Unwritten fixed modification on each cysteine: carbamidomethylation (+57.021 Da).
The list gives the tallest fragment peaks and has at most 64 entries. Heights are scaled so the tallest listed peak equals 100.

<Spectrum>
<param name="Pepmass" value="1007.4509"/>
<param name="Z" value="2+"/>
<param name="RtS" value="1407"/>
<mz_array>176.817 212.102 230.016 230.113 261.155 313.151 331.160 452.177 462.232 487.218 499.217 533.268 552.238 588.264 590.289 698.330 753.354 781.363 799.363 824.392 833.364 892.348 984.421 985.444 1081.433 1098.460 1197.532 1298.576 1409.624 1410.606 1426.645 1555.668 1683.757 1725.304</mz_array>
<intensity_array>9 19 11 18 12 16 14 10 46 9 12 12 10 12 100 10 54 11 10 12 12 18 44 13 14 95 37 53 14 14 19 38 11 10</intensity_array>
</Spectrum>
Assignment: ASATQEQTVNCAYGANSNK - 0.99
Molecular formula: C80H128N26O33S; Precursor mass error: +0.7 ppm; Stretches of unproven order: A1-A3, N16-S17, N18-K19
Identified fragments:
m/z 261.155: y2
m/z 462.232: y4
m/z 533.268: y5
m/z 590.289: y6
m/z 753.354: y7
m/z 824.392: y8
m/z 984.421: y9
m/z 1098.460: y10
m/z 1197.532: y11
m/z 1298.576: y12
m/z 1426.645: y13
m/z 1555.668: y14
m/z 1683.757: y15
m/z 230.113: b3
m/z 331.160: b4
m/z 588.264: b6
m/z 1081.433: y10-NH3
m/z 1409.624: y13-NH3
m/z 833.364: y15-H2O^2+
m/z 212.102: b3-H2O
m/z 313.151: b4-H2O
m/z 799.363: b8-H2O
m/z 487.218: int(TQEQ)

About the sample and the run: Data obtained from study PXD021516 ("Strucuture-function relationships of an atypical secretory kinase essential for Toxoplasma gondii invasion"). Material from Toxoplasma gondii GT1 was analysed. Toxoplasma gondii tachyzoites with the rhoptry kinase RON13 knocked down were compared with parental parasites. RON4 was immunoprecipitated and analysed by mass spectrometry to study the RON complex. The study aims to show how RON13 affects phosphorylation and invasion. Enzymatic digestion was performed using trypsin. The mass spectrometer was Q Exactive Plus.